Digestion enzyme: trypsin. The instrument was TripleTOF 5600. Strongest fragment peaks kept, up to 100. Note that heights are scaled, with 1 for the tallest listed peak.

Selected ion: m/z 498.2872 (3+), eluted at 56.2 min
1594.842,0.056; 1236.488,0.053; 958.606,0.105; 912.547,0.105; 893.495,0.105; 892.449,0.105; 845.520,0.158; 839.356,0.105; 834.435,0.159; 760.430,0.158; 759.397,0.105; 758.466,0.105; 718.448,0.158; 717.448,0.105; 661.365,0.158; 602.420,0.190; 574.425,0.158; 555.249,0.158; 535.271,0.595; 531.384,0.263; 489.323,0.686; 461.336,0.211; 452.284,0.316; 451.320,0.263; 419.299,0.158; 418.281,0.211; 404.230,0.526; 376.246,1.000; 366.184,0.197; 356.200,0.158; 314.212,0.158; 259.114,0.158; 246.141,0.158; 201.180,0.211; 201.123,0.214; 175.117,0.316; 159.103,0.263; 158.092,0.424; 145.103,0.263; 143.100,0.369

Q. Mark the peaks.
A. 175.117 [y1 +R]; 404.230 [y4 +GTA]; 535.271 [y5 +M]; 376.246 [b1 +(itraq8)-A]; 602.420 [b3 +LL]; 717.448 [b4 +D]; 845.520 [b5 +Q]; 958.606 [b6 +L]; 158.092 [y1-NH3]; 759.397 [y7-NH3]; 461.336 [a2]; 574.425 [a3]

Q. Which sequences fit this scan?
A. (itraq8)-ALLDQLMGTAR, probability 99%

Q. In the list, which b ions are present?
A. b1, b3, b4, b5 and b6.